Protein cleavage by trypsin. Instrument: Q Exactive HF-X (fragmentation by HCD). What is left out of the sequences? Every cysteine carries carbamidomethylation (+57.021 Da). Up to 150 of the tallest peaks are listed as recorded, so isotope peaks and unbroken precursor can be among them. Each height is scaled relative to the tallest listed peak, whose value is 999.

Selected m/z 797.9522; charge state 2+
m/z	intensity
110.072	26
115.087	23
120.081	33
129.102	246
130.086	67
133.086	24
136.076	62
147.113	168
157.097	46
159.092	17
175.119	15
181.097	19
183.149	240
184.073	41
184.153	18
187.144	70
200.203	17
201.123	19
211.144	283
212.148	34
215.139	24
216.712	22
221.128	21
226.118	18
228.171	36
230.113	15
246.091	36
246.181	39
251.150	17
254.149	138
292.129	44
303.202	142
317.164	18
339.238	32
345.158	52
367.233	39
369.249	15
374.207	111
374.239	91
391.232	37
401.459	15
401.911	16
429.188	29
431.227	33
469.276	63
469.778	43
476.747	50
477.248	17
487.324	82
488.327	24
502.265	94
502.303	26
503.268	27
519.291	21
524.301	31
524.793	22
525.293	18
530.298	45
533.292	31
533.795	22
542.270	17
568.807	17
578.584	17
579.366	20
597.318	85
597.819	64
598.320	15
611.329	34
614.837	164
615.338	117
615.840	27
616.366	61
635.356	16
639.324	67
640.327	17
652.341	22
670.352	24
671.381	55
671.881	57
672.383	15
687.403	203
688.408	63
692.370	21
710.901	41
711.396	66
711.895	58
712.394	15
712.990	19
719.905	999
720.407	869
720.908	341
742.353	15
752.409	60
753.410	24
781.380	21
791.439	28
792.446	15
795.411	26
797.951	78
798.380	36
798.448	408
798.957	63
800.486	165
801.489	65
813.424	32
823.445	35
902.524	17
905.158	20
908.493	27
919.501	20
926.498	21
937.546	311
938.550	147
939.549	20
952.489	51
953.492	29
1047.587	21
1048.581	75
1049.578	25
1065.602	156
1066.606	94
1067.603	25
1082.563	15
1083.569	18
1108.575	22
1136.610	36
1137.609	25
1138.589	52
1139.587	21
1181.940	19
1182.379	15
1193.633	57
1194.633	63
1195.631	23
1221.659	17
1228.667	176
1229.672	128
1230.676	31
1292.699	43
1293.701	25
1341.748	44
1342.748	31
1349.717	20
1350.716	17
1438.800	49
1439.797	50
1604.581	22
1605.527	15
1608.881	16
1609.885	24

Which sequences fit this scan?
1) GVPLYQHLAELAGVK, secure

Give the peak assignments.
719.905 (y13++), 720.407 (y13++ 13C), 720.908 (y13++ 13C2), 937.546 (y9), 211.144 (internal PL), 129.102 (a2), 183.149 (internal PL-CO), 687.403 (y7), 1228.667 (y11), 147.113 (y1), 800.486 (y8), 614.837 (y11++), 1065.602 (y10), 938.550 (y9 13C), 303.202 (y3), 254.149 (b3), 1229.672 (y11 13C), 615.338 (y11++ 13C), 374.207 (internal PLY), 502.265 (internal PLYQ), 1066.606 (y10 13C), 374.239 (y4), 487.324 (y5), 797.951 (precursor++), 1048.581 (y10-NH3), 639.324 (internal PLYQH), 130.086 (y1-NH3), 711.396 (y13-NH3++), 801.489 (y8 13C), 688.408 (y7 13C), 469.276 (y9++), 136.076 (imm. Y), 616.366 (y6), 752.409 (internal PLYQHL), 711.895 (y13-NH3++ 13C), 671.881 (y12++ 13C), 671.381 (y12++), 1439.797 (y13 13C), 1438.800 (y13), 157.097 (b2), 530.298 (b5), 1341.748 (y12), 292.129 (internal YQ), 469.778 (y9++ 13C), 1292.699 (b12), 710.901 (y13-H2O++), 367.233 (b4), 246.181 (y2), 228.171 (y2-H2O), 212.148 (internal PL 13C), 611.329 (b11++), 339.238 (a4), 524.301 (y10-H2O++), 1230.676 (y11 13C2), 1342.748 (y12 13C), 429.188 (internal YQH), 503.268 (internal PLYQ 13C), 908.493 (b8), 615.840 (y11++ 13C2), 502.303 (a5), 795.411 (b7), 110.072 (imm. H), 1049.578 (y10-NH3 13C), 1293.701 (b12 13C), 1067.603 (y10 13C2), 753.410 (internal PLYQHL 13C), 488.327 (y5 13C), 524.793 (y10-NH3++), 1108.575 (b10), 1047.587 (y10-H2O), 1349.717 (b13), 939.549 (y9 13C2), 184.153 (internal PL-CO 13C), 525.293 (y10-NH3++ 13C), 251.150 (internal HL), 542.270 (internal LYQH), 1221.659 (b11), 640.327 (internal PLYQH 13C), 1350.716 (b13 13C), 672.383 (y12++ 13C2), 712.394 (y13-NH3++ 13C2)

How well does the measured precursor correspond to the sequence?
A theoretical m/z of 797.9512 puts the error at +1.2 ppm.

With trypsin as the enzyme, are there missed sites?
The peptide contains none.